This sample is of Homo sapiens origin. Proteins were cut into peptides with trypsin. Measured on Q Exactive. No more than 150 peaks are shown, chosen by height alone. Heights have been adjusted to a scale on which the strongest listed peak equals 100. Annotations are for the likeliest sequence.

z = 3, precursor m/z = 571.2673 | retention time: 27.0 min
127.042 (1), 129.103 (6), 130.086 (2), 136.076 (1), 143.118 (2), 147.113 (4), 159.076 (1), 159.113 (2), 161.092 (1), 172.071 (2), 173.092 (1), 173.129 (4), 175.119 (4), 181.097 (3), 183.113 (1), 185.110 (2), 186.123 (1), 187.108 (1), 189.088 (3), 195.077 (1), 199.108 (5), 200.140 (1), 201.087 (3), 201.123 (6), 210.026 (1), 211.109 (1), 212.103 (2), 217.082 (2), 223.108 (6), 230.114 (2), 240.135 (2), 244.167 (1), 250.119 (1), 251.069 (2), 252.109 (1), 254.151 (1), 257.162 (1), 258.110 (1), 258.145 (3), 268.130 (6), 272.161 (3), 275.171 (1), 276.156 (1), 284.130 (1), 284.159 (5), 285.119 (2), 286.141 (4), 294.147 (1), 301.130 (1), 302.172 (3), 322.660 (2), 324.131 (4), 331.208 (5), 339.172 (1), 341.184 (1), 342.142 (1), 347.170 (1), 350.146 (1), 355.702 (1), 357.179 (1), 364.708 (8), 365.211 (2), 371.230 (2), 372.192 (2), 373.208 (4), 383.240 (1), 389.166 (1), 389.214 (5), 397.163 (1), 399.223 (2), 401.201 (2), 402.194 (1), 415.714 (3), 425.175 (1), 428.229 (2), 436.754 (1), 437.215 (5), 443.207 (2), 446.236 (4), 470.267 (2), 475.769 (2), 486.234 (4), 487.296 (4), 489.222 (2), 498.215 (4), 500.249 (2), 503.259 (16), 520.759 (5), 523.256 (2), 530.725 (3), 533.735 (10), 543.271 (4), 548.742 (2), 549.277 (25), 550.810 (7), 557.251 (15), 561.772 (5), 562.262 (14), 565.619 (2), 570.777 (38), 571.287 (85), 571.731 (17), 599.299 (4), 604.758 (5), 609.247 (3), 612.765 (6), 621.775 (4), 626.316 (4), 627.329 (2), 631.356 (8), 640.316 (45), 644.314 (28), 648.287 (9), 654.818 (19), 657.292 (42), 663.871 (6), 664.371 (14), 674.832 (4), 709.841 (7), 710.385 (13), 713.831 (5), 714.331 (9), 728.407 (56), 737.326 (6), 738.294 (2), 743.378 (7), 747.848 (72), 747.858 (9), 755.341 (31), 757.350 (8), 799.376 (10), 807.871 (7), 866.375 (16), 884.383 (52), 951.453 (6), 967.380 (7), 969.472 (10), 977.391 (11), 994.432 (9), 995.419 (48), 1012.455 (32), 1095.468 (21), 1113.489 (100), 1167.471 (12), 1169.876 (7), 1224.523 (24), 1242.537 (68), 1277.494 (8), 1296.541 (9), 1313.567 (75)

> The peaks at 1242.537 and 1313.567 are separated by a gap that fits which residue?
Measured gap 71.030 versus residue mass 71.037: a match to alanine (A).

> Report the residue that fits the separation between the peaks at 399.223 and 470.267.
Gap of 71.044 observed, consistent with residue mass 71.037 for alanine (A).

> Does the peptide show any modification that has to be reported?
No.

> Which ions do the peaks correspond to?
{"147.113": "y1", "275.171": "y2", "389.214": "y4", "503.259": "y5", "640.316": "y6", "755.341": "y7", "884.383": "y8", "1012.455": "y9", "1113.489": "y10", "557.251": "y10++", "1242.537": "y11", "621.775": "y11++", "1313.567": "y12", "657.292": "y12++", "713.831": "y13++", "757.350": "y14++", "807.871": "y15++", "199.108": "b2", "286.141": "b3", "399.223": "b4", "470.267": "b5", "599.299": "b6", "129.103": "y1-H2O", "130.086": "y1-NH3", "257.162": "y2-H2O", "372.192": "y4-NH3", "486.234": "y5-NH3", "737.326": "y7-H2O", "866.375": "y8-H2O", "994.432": "y9-H2O", "995.419": "y9-NH3", "498.215": "y9-NH3++", "1095.468": "y10-H2O", "548.742": "y10-NH3++", "1224.523": "y11-H2O", "612.765": "y11-H2O++", "1296.541": "y12-NH3", "648.287": "y12-H2O++", "181.097": "b2-H2O", "268.130": "b3-H2O", "258.145": "a3", "371.230": "a4", "161.092": "internal TS-CO", "172.071": "internal NG", "173.092": "internal AE-CO", "173.129": "internal SL-CO", "183.113": "internal SL-H2O", "189.088": "internal TS", "201.087": "internal AE", "201.123": "internal SL", "212.103": "internal TQ-H2O", "230.114": "internal TQ", "252.109": "internal HN", "254.151": "internal SLA-H2O", "258.110": "internal QE", "272.161": "internal SLA", "284.159": "internal TSL-H2O", "302.172": "internal TSL", "373.208": "internal TSLA", "401.201": "internal SLAE"}

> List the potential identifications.
PTSLAETQEDHNGGQK
Estimated confidence: 99%